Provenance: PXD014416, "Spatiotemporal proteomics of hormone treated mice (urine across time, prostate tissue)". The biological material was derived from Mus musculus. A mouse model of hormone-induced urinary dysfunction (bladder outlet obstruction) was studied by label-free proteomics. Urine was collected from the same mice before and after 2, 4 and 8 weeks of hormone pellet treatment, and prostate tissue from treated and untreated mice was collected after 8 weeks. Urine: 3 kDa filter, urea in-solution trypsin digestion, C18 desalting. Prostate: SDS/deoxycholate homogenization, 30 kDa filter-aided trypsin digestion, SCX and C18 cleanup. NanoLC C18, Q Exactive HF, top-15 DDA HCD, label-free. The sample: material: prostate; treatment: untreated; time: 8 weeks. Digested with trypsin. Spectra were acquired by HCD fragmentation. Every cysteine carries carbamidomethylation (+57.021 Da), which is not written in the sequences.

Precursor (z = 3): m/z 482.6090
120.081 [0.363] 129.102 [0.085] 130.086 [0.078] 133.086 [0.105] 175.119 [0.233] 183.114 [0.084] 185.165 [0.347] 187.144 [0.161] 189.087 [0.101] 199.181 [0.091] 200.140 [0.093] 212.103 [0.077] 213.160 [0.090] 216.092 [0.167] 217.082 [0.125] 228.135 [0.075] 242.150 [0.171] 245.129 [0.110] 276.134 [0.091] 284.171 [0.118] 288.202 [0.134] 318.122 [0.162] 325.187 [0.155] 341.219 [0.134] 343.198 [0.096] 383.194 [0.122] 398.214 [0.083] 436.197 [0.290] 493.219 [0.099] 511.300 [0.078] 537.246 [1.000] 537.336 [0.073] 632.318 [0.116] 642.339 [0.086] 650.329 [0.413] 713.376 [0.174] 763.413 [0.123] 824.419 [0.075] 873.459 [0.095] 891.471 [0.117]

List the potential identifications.
1. VLQTLGALLTTCR [high, 99%]

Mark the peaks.
y1 (175.119) | y3 (436.197) | y4 (537.246) | y5 (650.329) | y6 (763.413) | y8 (891.471) | b2 (213.160) | b3 (341.219) | y2-NH3 (318.122) | y5-H2O (632.318) | y8-H2O (873.459) | b5-H2O (537.336) | a2 (185.165) | internal LQT-H2O (325.187) | internal LQT (343.198)
Apparently also in the isolation window: GALSEFQAMLNHK (3+, m/z 482.58): b3 (242.150) | y2 (284.171) | y3 (398.214) | y4 (511.300) | y5 (642.339) | y6 (713.376)